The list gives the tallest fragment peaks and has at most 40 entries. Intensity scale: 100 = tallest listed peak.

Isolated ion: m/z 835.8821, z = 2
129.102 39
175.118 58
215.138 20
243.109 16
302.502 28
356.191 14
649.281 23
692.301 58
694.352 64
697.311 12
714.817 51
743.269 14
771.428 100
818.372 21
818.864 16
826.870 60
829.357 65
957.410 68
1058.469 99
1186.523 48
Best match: EINQQTGAHC(+57.02)ELDR
How sure: almost certain, 99%
Elemental formula: C66H107N23O26S
Calculated mass: 1669.7478 Da
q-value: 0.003
What each peak is: 175.118 is y1, 215.138 is a2, 243.109 is NQ internal, 356.191 is INQ internal, 649.281 is y11-NH3++, 692.301 is y5, 697.311 is b6-NH3, 714.817 is y12++, 826.870 is parent-H2O++, 829.357 is y6, 957.410 is y8, 1058.469 is y9, 1186.523 is y10

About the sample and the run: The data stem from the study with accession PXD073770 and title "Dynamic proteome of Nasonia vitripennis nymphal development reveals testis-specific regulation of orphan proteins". Derived from Nasonia vitripennis. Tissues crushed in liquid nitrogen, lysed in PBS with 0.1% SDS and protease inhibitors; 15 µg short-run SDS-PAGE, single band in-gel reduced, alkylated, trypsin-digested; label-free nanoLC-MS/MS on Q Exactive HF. Protein digestion was performed with trypsin. Spectra were acquired on Q Exactive HF.